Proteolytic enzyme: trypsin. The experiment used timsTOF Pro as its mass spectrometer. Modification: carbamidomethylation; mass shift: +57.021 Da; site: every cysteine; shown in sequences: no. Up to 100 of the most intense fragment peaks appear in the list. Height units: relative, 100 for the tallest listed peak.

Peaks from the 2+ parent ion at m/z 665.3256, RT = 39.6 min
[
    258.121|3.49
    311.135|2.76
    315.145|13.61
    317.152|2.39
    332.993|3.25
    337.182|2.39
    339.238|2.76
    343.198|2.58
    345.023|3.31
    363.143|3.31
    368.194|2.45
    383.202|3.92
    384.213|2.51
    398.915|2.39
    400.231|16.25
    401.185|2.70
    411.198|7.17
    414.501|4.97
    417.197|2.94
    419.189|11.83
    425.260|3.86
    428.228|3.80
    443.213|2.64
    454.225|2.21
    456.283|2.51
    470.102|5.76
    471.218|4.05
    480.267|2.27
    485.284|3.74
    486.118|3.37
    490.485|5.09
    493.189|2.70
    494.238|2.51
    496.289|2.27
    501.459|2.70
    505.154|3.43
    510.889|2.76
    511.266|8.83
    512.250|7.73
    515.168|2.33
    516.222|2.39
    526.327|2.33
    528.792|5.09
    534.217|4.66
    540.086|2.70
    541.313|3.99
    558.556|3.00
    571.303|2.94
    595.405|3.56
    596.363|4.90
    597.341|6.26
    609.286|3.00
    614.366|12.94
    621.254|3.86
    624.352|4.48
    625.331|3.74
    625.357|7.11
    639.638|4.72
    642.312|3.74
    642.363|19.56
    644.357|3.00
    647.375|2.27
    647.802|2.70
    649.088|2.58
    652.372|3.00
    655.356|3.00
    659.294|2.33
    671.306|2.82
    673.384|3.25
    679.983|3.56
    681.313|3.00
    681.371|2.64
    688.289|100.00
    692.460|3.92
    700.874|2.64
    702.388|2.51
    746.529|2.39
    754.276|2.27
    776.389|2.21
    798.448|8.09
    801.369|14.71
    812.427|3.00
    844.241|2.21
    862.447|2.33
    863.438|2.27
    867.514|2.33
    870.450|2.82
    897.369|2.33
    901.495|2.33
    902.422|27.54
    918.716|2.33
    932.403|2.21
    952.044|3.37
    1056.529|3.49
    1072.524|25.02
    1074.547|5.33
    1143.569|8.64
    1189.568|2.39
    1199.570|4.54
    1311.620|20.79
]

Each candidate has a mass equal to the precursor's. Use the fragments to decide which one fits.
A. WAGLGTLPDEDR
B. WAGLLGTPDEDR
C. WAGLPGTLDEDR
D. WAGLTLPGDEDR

Choice D (WAGLTLPGDEDR). Matching b and y ions: 8 for A, 9 for B, 8 for C and 12 for D.

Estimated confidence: very high, 99%
Assignments: 688.29 y6; 902.42 y8; 1072.52 y10; 642.36 b6; 400.23 a4; 801.37 y7; 315.15 b3; 614.37 a6; 419.19 y3; 511.27 b5-18; 1143.57 y11; 534.22 y4; 624.35 b6-18; 428.23 b4; 258.12 b2; 401.19 y7^2; 343.20 internal AGLT